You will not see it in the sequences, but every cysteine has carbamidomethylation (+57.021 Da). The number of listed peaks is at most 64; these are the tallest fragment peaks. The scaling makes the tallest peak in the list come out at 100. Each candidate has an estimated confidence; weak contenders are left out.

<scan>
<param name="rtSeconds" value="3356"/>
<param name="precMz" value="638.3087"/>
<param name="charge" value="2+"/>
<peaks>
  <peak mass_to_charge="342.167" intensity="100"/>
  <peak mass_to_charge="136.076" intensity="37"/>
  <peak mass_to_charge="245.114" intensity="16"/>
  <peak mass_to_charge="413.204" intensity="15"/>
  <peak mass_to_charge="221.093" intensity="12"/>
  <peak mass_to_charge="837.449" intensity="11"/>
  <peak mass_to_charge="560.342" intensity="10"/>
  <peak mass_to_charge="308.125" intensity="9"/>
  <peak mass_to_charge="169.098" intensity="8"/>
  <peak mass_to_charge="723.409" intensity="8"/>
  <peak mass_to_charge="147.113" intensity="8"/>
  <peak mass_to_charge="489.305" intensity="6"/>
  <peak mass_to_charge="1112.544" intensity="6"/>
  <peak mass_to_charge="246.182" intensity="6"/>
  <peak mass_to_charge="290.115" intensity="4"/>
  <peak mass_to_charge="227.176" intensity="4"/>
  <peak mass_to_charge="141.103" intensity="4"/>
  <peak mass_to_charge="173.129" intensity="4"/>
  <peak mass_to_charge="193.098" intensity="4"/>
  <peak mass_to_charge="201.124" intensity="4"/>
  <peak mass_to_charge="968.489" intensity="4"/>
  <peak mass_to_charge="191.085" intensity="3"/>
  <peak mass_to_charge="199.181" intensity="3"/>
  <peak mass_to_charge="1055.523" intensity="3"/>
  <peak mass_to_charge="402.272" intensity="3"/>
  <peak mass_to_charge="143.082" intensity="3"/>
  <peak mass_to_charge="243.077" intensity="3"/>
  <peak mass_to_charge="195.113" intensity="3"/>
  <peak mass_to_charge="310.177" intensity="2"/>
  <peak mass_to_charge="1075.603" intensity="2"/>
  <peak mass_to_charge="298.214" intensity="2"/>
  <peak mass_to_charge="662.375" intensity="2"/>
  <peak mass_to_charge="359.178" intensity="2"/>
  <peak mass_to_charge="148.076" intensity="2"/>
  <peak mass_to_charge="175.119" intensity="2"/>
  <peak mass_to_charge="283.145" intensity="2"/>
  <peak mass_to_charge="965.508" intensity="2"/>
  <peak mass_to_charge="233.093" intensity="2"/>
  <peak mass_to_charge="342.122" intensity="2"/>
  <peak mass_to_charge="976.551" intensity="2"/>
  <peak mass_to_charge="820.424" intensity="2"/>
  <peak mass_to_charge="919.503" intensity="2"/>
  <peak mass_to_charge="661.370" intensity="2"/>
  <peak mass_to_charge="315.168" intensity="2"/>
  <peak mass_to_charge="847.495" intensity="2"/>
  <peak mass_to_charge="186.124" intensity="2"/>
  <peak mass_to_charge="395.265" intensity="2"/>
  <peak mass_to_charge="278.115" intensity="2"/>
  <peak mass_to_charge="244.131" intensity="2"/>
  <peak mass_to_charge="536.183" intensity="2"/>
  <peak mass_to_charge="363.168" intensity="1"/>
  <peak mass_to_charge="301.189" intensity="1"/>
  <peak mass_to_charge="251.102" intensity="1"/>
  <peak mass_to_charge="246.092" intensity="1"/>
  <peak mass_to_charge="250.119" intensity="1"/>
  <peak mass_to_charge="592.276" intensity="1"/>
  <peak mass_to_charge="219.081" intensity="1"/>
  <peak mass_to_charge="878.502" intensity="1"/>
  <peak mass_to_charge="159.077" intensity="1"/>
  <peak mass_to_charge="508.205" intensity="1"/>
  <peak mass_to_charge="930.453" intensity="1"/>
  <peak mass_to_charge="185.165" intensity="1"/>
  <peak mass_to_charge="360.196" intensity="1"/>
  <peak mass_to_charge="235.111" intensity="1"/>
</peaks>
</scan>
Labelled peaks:
ion	m/z
y1 +K	147.113
y2 +V	246.182
y4 +GV	402.272
y5 +S	489.305
y6 +A	560.342
y7 +Y	723.409
y8 +N	837.449
y9 +M	968.489
y10 +S	1055.523
y11 +G	1112.544
b2 +YG	221.093
b3 +S	308.125
y8-NH3	820.424
b3-H2O	290.115
b5-NH3	536.183
a2	193.098
internal SGV	244.131
internal ASGV	315.168
imm Y	136.076
Best hit: YGSMNYASGVVK, 99%
Formula: C56H86N14O18S | Calculated monoisotopic mass: 1274.5965 Da | Cleavages seen: 10 of 11 | Protein: p50 protein (693016, Q17233) | Protein positions: 283-294 | Order not shown by the fragments: G9-V10

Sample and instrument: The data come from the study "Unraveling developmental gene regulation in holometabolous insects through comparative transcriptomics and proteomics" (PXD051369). Species sampled: Bombyx mori. Sample conditions: material: whole animal; time: pupa, day 3 post-pupation; stage: pupa. Digestion: trypsin. The measurements used Orbitrap Exploris 480 as the mass spectrometer and HCD for fragmentation.